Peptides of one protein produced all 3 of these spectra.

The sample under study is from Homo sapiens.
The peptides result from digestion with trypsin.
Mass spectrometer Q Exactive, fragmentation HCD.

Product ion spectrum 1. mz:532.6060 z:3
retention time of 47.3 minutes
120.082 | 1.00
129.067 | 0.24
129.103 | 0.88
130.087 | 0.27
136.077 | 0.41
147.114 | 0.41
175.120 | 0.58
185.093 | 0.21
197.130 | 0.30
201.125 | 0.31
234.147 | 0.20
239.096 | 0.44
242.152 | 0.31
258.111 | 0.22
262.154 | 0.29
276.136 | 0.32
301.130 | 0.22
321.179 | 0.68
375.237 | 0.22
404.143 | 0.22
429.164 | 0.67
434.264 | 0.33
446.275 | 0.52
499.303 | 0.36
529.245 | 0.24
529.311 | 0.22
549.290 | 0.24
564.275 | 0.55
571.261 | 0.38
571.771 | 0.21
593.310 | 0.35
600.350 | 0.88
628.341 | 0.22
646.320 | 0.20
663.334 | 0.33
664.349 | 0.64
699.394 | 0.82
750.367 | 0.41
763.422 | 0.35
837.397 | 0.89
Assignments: 147.11 y1 +K | 234.15 y2 +S | 321.18 y3 +S | 434.26 y4 +I | 549.29 y5 +D | 663.33 y6 +N | 750.37 y7 +S | 837.40 y8 +S | 129.07 b2 +GA | 242.15 b3 +L | 646.32 b6 +FQE | 129.10 y1-18 | 130.09 y1-17 | 404.14 int. SSND | 120.08 imm(F)
Call: GALFQEISSNDISSK
Assignment confidence: 0.99

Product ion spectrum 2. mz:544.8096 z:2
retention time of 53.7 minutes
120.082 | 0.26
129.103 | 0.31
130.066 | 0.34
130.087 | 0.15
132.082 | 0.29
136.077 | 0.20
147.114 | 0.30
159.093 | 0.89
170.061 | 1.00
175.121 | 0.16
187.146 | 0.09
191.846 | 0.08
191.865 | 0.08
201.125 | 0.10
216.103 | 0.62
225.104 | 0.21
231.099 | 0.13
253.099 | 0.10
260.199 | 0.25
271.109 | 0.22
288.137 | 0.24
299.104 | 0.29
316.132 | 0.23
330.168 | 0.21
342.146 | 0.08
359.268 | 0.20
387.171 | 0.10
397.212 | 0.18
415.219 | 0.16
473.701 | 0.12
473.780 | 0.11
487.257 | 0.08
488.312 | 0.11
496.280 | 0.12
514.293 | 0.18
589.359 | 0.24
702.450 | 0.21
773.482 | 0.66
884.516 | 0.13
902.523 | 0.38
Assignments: 147.11 y1 +K | 260.20 y2 +L | 359.27 y3 +V | 488.31 y4 +E | 589.36 y5 +T | 702.45 y6 +L | 773.48 y7 +A | 902.52 y8 +E | 316.13 b2 +WE | 387.17 b3 +A | 129.10 y1-18 | 130.09 y1-17 | 884.52 y8-18 | 288.14 a2 | 231.10 int. TE | 330.17 int. TEV | 415.22 int. EALT | 159.09 imm(W)
Call: WEALTEVLK
Assignment confidence: 0.99

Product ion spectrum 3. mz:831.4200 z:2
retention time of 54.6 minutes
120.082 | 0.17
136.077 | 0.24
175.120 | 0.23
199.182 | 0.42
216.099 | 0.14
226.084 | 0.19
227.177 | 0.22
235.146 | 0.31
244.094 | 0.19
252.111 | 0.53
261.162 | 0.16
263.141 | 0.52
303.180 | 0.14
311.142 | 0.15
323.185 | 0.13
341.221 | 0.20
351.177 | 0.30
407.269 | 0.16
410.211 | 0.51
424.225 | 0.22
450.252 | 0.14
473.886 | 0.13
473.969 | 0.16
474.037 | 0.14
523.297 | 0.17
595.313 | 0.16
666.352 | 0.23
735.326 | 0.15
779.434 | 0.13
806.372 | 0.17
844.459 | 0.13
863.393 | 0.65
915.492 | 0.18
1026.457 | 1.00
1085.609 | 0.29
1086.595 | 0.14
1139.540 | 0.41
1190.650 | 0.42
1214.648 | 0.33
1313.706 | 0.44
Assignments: 175.12 y1 +R | 303.18 y2 +Q | 806.37 y7 | 863.39 y8 +G | 1026.46 y9 +Y | 1139.54 y10 +I | 263.14 b2 +VY | 410.21 b3 +F | 523.30 b4 +L | 235.15 a2 | 199.18 int. LI-28 | 227.18 int. LI | 261.16 int. FL | 311.14 int. YF | 424.23 int. YFL | 120.08 imm(F) | 136.08 imm(Y)
Call: VYFLIYGGSTEEQR
Assignment confidence: 0.99

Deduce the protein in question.
DNA repair endonuclease XPF (ERCC4, Q92889).

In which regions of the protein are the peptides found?
WEALTEVLK (381-389), VYFLIYGGSTEEQR (605-618), GALFQEISSNDISSK (773-787).

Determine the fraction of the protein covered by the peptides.
38/916 residues (4%).